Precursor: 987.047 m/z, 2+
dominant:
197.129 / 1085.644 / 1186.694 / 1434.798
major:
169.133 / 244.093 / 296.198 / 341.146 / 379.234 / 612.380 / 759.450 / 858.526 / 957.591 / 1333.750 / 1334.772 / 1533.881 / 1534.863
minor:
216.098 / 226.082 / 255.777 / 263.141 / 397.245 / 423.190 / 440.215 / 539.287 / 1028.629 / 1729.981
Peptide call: NEPVVTFTGAVVFPIINR (99%)
Mods: none | Intensity explained: 89% | Organism: Myxococcus xanthus | Measured neutral mass: 1972.079 Da | Residues the ladder does not order: N1-E2, P14-R18
Annotation:
y(13)	1434.798
int(PV)	197.129
y(11)	1186.694
y(10)	1085.644
y(5)	612.380
y(7)	858.526
int(PVV)	296.198
y(12)	1333.750
int(PV-CO)	169.133
b(2)	244.093
y(6)	759.450
y(8)	957.591
b(3)	341.146
y(14)	1533.881
a(2)	216.098
b(5)	539.287
y(16)	1729.981
y(9)	1028.629
int(PVVT)	397.245
b(4)	440.215
b(2)-H2O	226.082
b(4)-NH3	423.190

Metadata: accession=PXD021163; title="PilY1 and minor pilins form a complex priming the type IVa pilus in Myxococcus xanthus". Species sampled: Myxococcus xanthus DK 1622. The study asks how PilY1 and four minor pilins contribute to type IVa pilus extension in Myxococcus xanthus. Label-free proteomics was used on whole-cell extracts of cells grown on CTT agar and on pull-downs of tagged PilY1.3 or PilW3 against tagged GFP controls, to find interaction partners within the pilus machine. enzyme=trypsin. The mass spectrometer used for acquisition was Q Exactive.